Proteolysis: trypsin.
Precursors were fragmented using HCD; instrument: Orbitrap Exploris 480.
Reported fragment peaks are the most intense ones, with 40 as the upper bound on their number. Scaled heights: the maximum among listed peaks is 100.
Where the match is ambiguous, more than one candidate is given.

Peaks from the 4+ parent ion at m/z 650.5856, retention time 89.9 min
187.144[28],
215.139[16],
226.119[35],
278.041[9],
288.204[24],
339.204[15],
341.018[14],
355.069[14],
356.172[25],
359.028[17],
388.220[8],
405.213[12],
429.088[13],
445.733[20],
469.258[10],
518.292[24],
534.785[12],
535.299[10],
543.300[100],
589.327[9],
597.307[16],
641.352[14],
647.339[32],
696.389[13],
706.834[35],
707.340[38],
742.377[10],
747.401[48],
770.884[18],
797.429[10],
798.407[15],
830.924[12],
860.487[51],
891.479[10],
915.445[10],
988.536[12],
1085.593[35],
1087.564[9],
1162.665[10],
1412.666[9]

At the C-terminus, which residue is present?
The residue is arginine (R).

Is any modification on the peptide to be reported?
No.

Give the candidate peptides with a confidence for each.
#1 FAHIQVTYVKPYFDDKELTER	99%

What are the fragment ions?
b3 = 356.172; y6^2 = 388.220; y3 = 405.213; y7^2 = 445.733; b4 = 469.258; y4 = 518.292; b5 = 597.307; y5 = 647.339; b6 = 696.389; y11^2 = 706.834; y11^2 M+1 = 707.340; y12^2 = 770.884; b7 = 797.429; y11 = 1412.666
Probable second peptide in the scan: TLPQLSAVSDIR, 2+, precursor 650.37. Ions: b2 = 215.139; y2 = 288.204; y5 = 589.327; y7 = 747.401; y8 = 860.487; y9 = 988.536; y10 = 1085.593